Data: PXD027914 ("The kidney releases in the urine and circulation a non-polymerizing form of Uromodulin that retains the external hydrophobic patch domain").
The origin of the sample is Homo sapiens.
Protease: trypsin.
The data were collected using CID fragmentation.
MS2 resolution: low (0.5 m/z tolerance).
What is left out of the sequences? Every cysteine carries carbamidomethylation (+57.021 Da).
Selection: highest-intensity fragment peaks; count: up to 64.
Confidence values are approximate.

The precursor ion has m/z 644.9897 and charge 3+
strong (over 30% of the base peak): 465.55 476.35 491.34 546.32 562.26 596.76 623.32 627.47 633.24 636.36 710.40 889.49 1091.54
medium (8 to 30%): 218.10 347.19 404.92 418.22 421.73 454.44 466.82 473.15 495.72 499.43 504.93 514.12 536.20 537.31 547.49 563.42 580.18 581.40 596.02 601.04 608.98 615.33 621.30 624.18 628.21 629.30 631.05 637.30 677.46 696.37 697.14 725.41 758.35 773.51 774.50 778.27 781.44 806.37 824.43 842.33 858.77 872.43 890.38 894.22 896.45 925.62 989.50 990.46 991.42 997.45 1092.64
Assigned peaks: y2 +AK (218.10); y3 +E (347.19); y4 +A (418.22); y8 (889.49); y9 +T (990.46); y9^2 (495.72); y10 +T (1091.54); y10^2 (546.32); y11^2 +V (596.02); y14^2 +GSG (696.37); b9^2 (421.73); b15^2 (758.35); y8-NH3 (872.43); b8-H2O (725.41); b9-H2O (824.43); y8+i (890.38); y9+i (991.42); y10+i (1092.64)
Rank 1: EGKQVGSGVTTDQVQ[+0.9840]AEAK
P(correct): 0.70
Other possibilities: EGKQVGSGVTTDQ[+0.9840]VQAEAK, 0.25